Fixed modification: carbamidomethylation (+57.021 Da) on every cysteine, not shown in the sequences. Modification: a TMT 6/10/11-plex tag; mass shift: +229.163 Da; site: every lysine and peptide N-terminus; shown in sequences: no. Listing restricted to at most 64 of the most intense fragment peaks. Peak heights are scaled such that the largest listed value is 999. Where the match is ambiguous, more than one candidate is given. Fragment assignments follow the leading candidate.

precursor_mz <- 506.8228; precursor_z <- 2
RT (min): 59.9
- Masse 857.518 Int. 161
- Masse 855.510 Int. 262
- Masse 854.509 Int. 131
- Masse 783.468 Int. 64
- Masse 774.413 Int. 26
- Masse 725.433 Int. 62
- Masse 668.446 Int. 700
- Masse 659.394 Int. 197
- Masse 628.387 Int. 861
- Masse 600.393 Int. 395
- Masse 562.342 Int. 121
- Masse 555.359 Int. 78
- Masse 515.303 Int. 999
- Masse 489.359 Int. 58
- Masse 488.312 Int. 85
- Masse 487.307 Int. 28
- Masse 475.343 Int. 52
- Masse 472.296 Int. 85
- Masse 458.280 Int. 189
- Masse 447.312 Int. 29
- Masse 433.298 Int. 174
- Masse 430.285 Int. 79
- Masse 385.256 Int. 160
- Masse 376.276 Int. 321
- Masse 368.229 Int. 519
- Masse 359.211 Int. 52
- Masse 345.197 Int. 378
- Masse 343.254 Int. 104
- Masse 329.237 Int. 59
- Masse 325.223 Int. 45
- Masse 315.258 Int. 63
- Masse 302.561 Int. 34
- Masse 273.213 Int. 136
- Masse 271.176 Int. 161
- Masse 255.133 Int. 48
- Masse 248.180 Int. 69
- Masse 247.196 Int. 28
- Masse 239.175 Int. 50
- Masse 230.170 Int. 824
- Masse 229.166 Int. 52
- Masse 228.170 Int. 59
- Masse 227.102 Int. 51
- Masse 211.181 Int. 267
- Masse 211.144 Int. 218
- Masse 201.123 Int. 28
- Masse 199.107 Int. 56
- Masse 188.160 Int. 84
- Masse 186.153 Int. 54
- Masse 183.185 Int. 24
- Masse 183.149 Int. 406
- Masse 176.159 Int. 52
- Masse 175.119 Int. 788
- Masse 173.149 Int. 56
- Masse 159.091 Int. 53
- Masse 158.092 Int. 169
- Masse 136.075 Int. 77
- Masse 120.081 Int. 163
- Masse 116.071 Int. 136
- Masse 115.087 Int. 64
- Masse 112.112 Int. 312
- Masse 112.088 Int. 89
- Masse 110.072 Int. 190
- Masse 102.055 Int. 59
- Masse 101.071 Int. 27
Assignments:
b3: 515.303
b4: 628.387
whole tag: 230.170
y1: 175.119
y6: 668.446
y3-NH3: 368.229
internal LP-CO: 183.149
a4: 600.393
b1: 345.197
internal LP: 211.144
b2: 458.280
y1-NH3: 158.092
y2-NH3: 271.176
y3: 385.256
R-NH3 immonium: 112.088
a2: 430.285
y5: 555.359
b5: 725.433
a3: 487.307
Sequences that fit:
- DLGLPIR - confident
Mods: only the fixed ones
Formula: C43[13C]4H82N11[15N]O12
Calculated monoisotopic mass: 1011.6280 Da
Mass error: +3.0 ppm
Explained intensity: 62%
Bonds covered: 6 of 6
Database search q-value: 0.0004
Source protein: Protein-glucosylgalactosylhydroxylysine glucosidase (Pgghg, Q8BP56)
Residues: 457-463
Measured neutral mass: 1011.631 Da

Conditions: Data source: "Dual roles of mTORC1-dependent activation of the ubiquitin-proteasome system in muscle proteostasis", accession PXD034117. The sample was obtained from Mus musculus. Experimental condition: material: skeletal muscle. The protein sample was treated with trypsin for digestion. Instrument | Q Exactive HF.